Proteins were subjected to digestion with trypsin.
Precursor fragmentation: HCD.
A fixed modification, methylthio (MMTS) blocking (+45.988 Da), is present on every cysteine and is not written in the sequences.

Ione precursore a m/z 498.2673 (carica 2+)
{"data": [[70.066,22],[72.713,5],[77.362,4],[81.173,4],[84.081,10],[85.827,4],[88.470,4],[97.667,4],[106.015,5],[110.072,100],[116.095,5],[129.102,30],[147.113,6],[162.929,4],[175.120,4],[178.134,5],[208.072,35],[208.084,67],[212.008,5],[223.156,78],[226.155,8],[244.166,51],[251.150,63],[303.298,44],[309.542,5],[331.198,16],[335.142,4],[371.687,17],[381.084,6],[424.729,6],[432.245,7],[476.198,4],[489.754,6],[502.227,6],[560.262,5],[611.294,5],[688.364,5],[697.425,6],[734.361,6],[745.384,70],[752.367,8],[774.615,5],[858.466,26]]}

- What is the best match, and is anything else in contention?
  HLGNAATSPK
Match probability: 99%

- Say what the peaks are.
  {"70.066": "imm. P", "84.081": "imm. K-NH3", "110.072": "imm. H", "129.102": "y1-H2O+", "147.113": "y1+", "223.156": "a2+", "226.155": "y2-H2O+", "244.166": "y2+", "251.150": "b2+", "331.198": "y3+", "432.245": "y4+", "489.754": "precursor-NH3++", "688.364": "y7+", "734.361": "b8-H2O+", "745.384": "y8+", "752.367": "b8+", "858.466": "y9+"}

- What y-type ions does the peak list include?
  y1, y2, y3, y4, y7, y8 and y9.